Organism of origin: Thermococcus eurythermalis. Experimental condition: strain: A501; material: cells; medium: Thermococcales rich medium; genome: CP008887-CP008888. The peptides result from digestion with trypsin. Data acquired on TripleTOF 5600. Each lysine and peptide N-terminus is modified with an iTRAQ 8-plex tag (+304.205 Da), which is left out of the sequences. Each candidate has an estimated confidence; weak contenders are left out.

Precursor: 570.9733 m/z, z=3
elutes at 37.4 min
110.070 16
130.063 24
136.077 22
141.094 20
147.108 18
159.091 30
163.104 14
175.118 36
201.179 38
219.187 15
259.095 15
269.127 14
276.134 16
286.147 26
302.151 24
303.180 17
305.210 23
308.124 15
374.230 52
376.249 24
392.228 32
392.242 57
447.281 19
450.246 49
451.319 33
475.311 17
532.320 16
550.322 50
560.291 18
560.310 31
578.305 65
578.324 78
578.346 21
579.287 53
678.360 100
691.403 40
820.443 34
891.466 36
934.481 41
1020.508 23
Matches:
1. SWIENVVEFQR, probability 99%
Error: -3.7 ppm; Explained intensity: 58%; Cleavages seen: 10 of 10; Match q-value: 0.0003; Protein match: Proline dipeptidase (TEU_08375, A0A097QV37); Measured neutral mass: 1709.898 Da; Order not shown by the fragments: none
Peak annotations:
m/z 159.091: Imm-W
m/z 175.118: y1
m/z 276.134: internal FQ
m/z 286.147: y2-NH3
m/z 303.180: y2
m/z 305.210: intact tag
m/z 392.242: b1
m/z 450.246: y3
m/z 550.322: a2
m/z 560.310: b2-H2O
m/z 578.324: b2
m/z 579.287: y4
m/z 678.360: y5
m/z 691.403: b3
m/z 820.443: b4
m/z 891.466: y7
m/z 934.481: b5
m/z 1020.508: y8